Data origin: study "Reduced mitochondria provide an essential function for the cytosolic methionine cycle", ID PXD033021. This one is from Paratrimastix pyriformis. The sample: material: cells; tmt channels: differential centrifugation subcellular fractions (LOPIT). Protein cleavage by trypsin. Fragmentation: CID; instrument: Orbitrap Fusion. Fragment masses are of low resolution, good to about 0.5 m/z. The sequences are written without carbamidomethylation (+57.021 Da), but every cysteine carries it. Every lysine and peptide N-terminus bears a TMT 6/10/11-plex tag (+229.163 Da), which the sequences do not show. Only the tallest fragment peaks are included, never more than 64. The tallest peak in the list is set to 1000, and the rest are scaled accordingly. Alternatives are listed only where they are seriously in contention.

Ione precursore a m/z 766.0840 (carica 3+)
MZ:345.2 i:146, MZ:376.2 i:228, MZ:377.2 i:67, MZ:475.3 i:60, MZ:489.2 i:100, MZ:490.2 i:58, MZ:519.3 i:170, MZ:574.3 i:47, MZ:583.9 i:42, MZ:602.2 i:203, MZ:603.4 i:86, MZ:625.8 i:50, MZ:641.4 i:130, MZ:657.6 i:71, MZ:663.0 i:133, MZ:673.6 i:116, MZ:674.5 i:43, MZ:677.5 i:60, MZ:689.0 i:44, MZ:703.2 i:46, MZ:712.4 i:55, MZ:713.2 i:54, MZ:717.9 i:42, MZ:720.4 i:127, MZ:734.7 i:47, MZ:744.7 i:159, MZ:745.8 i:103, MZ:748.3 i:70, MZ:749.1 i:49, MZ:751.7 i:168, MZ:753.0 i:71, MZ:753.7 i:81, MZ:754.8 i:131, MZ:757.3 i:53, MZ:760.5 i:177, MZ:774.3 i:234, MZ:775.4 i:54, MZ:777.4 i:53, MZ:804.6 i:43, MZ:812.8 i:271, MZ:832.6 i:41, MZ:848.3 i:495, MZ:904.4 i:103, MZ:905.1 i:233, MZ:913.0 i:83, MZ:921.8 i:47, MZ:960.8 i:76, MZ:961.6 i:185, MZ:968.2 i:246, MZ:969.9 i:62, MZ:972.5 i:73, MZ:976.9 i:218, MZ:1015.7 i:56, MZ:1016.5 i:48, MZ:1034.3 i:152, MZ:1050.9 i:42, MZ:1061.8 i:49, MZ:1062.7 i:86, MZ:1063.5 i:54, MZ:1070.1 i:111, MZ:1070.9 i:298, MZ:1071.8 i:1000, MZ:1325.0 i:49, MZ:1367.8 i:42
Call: DQEGDVVGTEASLAALLK, carrying a sodium ion in place of a proton (+21.982 Da) at an undetermined site (high, 90%)
Precursor neutral mass: 2295.230 Da
Peak identities:
mz,ion
345.2,b1
376.2,y1
377.2,y1 M+1
489.2,y2
574.3,a3
583.9,y9++
602.2,b3 or y3
641.4,b10++ or b4-H2O
663.0,y11++
673.6,y4
674.5,y4 M+1
712.4,y12++
720.4,b12++
744.7,y5
753.0,y13-H2O++
757.3,b5-NH3
760.5,p-H2O+++
774.3,b5
775.4,b5 M+1
812.8,b14++
848.3,y15++ or b15++
904.4,b16++
972.5,b7
976.9,y17++
1015.7,y8